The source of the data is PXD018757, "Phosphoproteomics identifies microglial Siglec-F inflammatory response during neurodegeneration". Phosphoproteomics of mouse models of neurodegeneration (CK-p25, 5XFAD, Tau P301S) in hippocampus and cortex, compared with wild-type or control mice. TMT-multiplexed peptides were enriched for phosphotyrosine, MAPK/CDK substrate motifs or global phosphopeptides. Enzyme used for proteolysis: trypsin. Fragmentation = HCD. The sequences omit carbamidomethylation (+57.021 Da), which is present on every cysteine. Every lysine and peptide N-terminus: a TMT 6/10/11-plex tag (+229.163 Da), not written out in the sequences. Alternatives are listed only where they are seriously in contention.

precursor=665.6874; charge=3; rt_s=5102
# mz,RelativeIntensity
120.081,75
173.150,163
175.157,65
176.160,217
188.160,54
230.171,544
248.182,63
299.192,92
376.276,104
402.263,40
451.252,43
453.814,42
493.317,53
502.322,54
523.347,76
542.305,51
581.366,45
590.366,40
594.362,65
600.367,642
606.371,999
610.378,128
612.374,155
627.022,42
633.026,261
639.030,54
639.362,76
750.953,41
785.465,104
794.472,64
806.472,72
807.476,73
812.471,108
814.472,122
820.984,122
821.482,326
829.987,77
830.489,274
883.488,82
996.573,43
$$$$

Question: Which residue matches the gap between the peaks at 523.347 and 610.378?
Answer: Subtraction gives 87.031, which matches the residue mass of serine (S) (87.032).

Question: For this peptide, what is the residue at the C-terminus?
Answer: The residue is lysine (K).

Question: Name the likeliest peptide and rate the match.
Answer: S(ph)FKLS(ph)GFSFK - 0.99

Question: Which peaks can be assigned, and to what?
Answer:
- 120.081: imm. F
- 230.171: whole tag
- 376.276: y1
- 402.263: b3-H3PO4^2
- 451.252: b3^2
- 523.347: y2
- 542.305: b5-H3PO4^2
- 610.378: y3
- 633.026: prec-H3PO4^3
- 750.953: y9-H3PO4^2
- 814.472: y5
- 883.488: b3-H2O
- 996.573: b4-H2O

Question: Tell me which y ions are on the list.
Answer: y1, y2, y3 and y5.